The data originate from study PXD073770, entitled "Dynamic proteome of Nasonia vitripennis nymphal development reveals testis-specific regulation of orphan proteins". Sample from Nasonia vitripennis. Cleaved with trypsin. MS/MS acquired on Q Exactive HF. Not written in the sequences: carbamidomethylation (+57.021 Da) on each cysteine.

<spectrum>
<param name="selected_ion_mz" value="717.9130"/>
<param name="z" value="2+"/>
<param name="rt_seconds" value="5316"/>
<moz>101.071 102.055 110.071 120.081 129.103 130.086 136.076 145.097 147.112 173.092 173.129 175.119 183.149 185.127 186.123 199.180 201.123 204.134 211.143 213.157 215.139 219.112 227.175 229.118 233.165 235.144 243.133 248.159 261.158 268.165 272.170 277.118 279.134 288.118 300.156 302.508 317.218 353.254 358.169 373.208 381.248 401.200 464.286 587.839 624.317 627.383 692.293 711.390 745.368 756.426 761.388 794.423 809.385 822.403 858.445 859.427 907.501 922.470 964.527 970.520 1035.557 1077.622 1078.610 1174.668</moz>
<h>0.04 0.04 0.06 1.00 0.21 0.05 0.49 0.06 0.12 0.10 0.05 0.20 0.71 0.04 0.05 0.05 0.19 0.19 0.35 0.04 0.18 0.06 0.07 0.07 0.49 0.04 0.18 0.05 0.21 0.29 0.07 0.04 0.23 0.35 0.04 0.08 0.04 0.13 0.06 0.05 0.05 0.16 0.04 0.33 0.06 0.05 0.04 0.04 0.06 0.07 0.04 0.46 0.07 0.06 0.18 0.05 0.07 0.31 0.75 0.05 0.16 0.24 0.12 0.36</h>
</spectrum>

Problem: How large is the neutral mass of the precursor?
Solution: 1433.811 Da, which is the difference m/z − 1.00728 multiplied by 2.

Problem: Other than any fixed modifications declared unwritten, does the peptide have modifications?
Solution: No reportable modification.

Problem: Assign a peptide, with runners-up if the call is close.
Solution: FLPLGLGLCFLGK 0.99

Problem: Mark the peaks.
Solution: 120.08 (F immonium), 129.10 (y1-H2O), 130.09 (y1-NH3), 147.11 (y1), 183.15 (internal LP-CO), 186.12 (y2-H2O), 204.13 (y2), 211.14 (internal LP), 233.17 (a2), 261.16 (b2), 268.17 (internal PLG), 317.22 (y3), 381.25 (internal LPLG), 464.29 (y4), 587.84 (y11++), 624.32 (y5), 794.42 (y7), 907.50 (y8), 964.53 (y9), 1077.62 (y10), 1174.67 (y11)

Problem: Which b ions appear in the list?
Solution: b2.